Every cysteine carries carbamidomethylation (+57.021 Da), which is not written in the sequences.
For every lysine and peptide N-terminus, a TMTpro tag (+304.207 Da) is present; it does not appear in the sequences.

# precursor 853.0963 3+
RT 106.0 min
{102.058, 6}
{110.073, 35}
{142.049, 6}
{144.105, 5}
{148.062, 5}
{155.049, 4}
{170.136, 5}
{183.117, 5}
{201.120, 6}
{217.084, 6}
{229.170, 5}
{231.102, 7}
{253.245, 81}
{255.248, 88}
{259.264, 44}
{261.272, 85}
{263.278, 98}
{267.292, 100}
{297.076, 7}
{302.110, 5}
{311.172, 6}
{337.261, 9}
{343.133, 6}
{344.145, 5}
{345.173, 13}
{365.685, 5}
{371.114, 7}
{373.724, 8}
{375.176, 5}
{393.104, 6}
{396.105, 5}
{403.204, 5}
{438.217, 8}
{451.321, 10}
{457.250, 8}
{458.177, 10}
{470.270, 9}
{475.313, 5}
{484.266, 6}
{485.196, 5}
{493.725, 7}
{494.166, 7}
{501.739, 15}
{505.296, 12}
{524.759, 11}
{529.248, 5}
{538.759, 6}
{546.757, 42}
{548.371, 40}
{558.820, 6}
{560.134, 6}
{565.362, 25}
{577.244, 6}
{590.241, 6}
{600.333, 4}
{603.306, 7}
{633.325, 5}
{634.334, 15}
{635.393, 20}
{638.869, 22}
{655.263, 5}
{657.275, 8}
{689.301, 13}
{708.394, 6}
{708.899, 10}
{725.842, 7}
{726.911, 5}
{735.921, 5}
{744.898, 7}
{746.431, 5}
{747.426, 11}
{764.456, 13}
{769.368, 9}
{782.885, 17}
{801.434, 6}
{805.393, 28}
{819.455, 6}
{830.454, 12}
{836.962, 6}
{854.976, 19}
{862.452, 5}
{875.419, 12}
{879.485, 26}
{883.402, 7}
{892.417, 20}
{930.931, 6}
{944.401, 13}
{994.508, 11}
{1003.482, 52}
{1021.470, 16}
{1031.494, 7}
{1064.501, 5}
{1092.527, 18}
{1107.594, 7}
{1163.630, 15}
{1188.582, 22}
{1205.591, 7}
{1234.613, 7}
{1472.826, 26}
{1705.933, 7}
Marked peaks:
* 805.393 = b5
* 879.485 = y5
* 565.362 = y2
* 1188.582 = b9-NH3
* 892.417 = b6
* 1021.470 = b7
* 634.334 = b3
* 764.456 = y4
* 505.296 = b2
* 747.426 = y4-NH3
* 994.508 = y6
* 451.321 = y1
* 1205.591 = b9
* 1107.594 = y7
* 862.452 = y5-NH3
* 344.145 = internal LDD
Best hit: AEENGSEALMNLDDQANK (99%)
Formula: C93[13C]14H175N25[15N]4O40S; Mass error: +1.9 ppm; Share of listed intensity explained: 15%; Precursor neutral mass: 2556.267 Da; Residues the ladder does not order: A1-E2, N4-G5, A8-L9, M10-N11, Q15-A16

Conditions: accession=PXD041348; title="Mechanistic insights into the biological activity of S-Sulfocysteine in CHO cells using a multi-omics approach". organism=Cricetulus griseus. Conditions of this sample: run type: fraction series; strain: CHO-K1 GS; material: cells; extract: tryptic peptides, high pH reversed-phase fraction; fraction: fraction 1. Digestion was done with trypsin. For these measurements the instrument was timsTOF Pro.